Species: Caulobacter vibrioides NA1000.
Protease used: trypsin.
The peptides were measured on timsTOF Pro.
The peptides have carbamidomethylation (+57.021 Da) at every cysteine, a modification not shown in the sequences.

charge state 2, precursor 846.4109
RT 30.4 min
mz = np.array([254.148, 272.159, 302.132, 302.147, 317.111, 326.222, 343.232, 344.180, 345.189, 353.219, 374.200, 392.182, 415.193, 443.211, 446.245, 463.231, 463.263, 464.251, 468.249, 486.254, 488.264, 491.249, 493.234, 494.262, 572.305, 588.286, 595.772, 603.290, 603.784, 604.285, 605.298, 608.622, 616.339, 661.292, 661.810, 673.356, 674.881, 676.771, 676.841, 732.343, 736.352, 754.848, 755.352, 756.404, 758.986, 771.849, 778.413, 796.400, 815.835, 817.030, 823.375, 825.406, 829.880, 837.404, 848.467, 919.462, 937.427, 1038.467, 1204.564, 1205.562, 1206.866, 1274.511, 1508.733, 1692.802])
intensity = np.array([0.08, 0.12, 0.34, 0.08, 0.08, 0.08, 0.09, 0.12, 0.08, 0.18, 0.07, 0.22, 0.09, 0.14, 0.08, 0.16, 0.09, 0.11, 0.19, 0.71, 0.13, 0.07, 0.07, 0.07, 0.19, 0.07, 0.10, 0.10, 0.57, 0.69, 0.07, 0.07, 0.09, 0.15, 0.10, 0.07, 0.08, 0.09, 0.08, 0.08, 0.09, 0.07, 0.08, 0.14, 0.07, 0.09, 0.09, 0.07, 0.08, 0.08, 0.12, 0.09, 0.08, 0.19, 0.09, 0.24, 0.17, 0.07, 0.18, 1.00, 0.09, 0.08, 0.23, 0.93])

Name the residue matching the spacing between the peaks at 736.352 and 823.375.
Observed 87.023, residue mass 87.032, matched to serine (S).

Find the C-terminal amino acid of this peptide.
Lysine (K).

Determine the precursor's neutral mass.
1690.807 Da = 2 × (m/z − 1.00728).

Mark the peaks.
- y4, 463.231
- y6 +CL, 736.352
- y7 +S, 823.375
- y8 +N, 937.427
- y9 +T, 1038.467
- y11^2 +PA, 603.784
- y12^2 +D, 661.292
- b3 +ALS, 272.159
- b5 +VD, 486.254
- b3-H2O, 254.148
- b4-H2O, 353.219
- b5-H2O, 468.249
- prec-H2O^2, 837.404
- int(SVD), 302.132
- y11^2+i, 604.285

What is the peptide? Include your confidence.
ALSVDPATNSCLNMAK
Assignment confidence: near certain, 99%

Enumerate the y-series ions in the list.
y4, y6, y7, y8, y9, y11 and y12.

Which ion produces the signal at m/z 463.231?
You are looking at y4 at m/z 463.231, which corresponds to the last 4 residues (NMAK), charge 1+.